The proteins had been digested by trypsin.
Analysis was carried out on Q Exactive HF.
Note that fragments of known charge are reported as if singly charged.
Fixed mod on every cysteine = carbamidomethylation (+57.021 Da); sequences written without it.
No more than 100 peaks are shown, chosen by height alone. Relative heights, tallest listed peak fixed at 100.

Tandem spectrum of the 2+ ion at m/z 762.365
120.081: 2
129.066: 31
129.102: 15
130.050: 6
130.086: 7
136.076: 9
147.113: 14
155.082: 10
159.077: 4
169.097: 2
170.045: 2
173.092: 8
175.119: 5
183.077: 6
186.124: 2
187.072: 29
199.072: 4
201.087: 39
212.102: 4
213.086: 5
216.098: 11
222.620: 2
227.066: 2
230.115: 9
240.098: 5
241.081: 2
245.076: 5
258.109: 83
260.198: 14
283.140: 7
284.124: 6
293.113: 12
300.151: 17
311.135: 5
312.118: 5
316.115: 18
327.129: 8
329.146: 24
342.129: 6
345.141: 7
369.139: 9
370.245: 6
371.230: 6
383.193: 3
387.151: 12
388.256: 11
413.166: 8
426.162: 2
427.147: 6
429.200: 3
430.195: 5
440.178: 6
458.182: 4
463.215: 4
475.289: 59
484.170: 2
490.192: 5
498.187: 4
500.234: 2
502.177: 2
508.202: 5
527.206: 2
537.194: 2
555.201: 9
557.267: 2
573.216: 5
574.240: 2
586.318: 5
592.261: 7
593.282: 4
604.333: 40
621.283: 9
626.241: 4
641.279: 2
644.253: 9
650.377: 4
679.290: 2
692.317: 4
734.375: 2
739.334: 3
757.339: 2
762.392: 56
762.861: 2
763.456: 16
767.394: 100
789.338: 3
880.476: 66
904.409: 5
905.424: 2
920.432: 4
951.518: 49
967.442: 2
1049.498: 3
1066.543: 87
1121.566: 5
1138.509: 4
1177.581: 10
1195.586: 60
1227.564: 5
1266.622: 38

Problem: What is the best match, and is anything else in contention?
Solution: AGEAEDALYESQIK [99%]

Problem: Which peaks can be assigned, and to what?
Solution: y1 at 147.11, y2 at 260.20, y3 at 388.26, y4 at 475.29, y5 at 604.33, y6 at 767.39, y7 at 880.48, y8 at 951.52, y9 at 1066.54, y10 at 1195.59, y11 at 1266.62, b2 at 129.07, b3 at 258.11, b4 at 329.15, b6 at 573.22, b7 at 644.25, b8 at 757.34, y1-H2O at 129.10, y1-NH3 at 130.09, y3-H2O at 370.25, y3-NH3 at 371.23, y5-H2O at 586.32, y10-H2O at 1177.58, b3-H2O at 240.10, b4-H2O at 311.14, b5-H2O at 440.18, b6-H2O at 555.20, b7-H2O at 626.24, b8-H2O at 739.33, a3 at 230.12, internal-GE-CO at 159.08, internal-EA-CO at 173.09, internal-EA-H2O at 183.08, internal-GE at 187.07, internal-EA at 201.09, internal-SQ at 216.10, internal-ED-H2O at 227.07, internal-ED at 245.08, internal-YE at 293.11, internal-AED at 316.12, internal-ESQ-H2O at 327.13, internal-ESQ at 345.14, internal-GEAE at 387.15, internal-EDAL at 429.20, internal-YESQ at 508.20, imm(Y) at 136.08

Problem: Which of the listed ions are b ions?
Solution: b2, b3, b4, b6, b7 and b8.

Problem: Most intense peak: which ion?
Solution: The ion y6 accounts for m/z 767.394: the last 6 residues (YESQIK), charge 1+.

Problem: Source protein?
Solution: methylisocitrate lyase (VDGE_02768, A0A444RWD2), residues 100 to 113 (other genes whose proteins hold it: 1).